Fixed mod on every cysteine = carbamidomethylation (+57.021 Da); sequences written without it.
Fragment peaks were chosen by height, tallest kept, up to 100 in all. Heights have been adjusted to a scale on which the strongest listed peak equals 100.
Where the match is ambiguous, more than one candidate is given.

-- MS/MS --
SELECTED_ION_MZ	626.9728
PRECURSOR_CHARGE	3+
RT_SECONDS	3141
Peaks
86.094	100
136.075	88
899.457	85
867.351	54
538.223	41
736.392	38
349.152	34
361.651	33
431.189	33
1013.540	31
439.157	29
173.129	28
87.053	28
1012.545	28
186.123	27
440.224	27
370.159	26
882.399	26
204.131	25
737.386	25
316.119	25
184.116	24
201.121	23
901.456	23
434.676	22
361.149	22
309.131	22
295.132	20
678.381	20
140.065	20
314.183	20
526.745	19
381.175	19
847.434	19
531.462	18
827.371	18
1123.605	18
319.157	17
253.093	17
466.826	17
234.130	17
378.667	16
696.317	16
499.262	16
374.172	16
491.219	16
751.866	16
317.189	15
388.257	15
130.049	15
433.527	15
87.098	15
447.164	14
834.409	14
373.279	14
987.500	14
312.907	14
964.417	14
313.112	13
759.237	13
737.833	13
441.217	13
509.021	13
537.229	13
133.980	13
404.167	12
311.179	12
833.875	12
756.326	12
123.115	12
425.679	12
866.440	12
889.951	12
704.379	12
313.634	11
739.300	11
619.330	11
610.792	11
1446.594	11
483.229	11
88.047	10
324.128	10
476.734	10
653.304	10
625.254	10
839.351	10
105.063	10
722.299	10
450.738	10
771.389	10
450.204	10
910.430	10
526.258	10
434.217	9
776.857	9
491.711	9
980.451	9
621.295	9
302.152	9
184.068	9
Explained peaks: 204.131: y2 +GK, 388.257: y4 +AI, 736.392: y7 +ANY, 899.457: y8 +Y, 1012.545: y9 +L, 253.093: b2 +DH, 324.128: b3 +A, 439.157: b4 +D, 538.223: b5 +V, 625.254: b6 +S, 739.300: b7 +N, 867.351: b8 +Q, 980.451: b9 +L, 186.123: y2-H2O, 361.149: b7-H2O(2+), 621.295: parent-NH3(3+), 349.152: int(YAN), 86.094: immonium L/I, 136.075: immonium Y, 87.098: immonium L/I M+1, 1013.540: y9 M+1
Interpretation: DHADVSNQLYANYAIGK
Confidence: 0.99
Modified residues: none
Molecular formula: C82H123N23O28
Calculated monoisotopic mass: 1877.8908 Da
Precursor mass error: +3.1 ppm
Explained intensity: 36%
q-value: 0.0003
Order not shown by the fragments: D1-H2, A11-Y13, A14-I15, G16-K17

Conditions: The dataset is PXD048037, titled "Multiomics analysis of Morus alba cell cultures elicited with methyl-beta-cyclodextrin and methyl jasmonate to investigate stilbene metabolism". Sample organism: Morus alba. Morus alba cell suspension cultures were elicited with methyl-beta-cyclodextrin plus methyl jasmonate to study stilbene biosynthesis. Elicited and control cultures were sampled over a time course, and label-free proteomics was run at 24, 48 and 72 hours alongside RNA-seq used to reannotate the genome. Sample details: material: suspension culture cells; extract: total protein, phenol extraction, tryptic digest. The digest was prepared with trypsin. Data were collected with CID fragmentation on 6550 iFunnel Q-TOF LC/MS.